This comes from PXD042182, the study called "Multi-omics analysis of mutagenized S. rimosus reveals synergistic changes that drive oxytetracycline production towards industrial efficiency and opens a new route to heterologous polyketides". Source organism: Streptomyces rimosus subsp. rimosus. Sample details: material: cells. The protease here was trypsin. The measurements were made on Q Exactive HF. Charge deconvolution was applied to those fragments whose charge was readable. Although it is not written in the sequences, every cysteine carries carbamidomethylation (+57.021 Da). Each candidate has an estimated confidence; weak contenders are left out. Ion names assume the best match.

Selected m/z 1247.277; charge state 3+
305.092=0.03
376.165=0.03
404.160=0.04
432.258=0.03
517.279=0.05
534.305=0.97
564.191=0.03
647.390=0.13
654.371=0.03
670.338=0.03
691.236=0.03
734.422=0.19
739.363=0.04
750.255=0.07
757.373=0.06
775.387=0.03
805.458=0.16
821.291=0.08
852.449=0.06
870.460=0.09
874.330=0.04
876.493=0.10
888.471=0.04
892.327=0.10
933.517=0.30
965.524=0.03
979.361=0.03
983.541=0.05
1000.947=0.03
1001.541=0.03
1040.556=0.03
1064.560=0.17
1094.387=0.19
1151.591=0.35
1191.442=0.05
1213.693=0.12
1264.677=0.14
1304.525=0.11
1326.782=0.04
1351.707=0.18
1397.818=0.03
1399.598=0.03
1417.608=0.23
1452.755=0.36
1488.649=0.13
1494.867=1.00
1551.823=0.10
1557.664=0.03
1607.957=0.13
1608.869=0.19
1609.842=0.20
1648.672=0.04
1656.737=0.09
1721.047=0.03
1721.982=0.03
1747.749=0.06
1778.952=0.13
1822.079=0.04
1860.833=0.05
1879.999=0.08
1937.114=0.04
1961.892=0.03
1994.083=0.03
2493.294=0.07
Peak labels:
- y4, 534.305
- y5 +I, 647.390
- y6 +S, 734.422
- y7 +A, 805.458
- y8 +A, 876.493
- y9 +G, 933.517
- y10 +M, 1064.560
- y11 +S, 1151.591
- y12 +L, 1264.677
- y13 +S, 1351.707
- y14 +T, 1452.755
- y15 +V, 1551.823
- y18 +GLG, 1778.952
- y19 +T, 1879.999
- b3 +SCG, 305.092
- b4 +V, 404.160
- b5 +C, 564.191
- b7 +GE, 750.255
- b8 +A, 821.291
- b9 +A, 892.327
- b10 +S, 979.361
- b11 +D, 1094.387
- b12 +P, 1191.442
- b13 +L, 1304.525
- b14 +L, 1417.608
- b15 +A, 1488.649
- b16 +C, 1648.672
- b17 +V, 1747.749
- b18 +L, 1860.833
- b19 +T, 1961.892
- y4-NH3, 517.279
- b14-H2O, 1399.598
- a4, 376.165
Top hit: SCGVCGEAASDPLLACVLTGLGVTSLSMGAASIPYVR
ID confidence: 99%
Modified residues: only the fixed ones
Molecular formula: C158H263N43O53S4
Share of listed intensity explained: 64%
Taxon: Streptomyces rimosus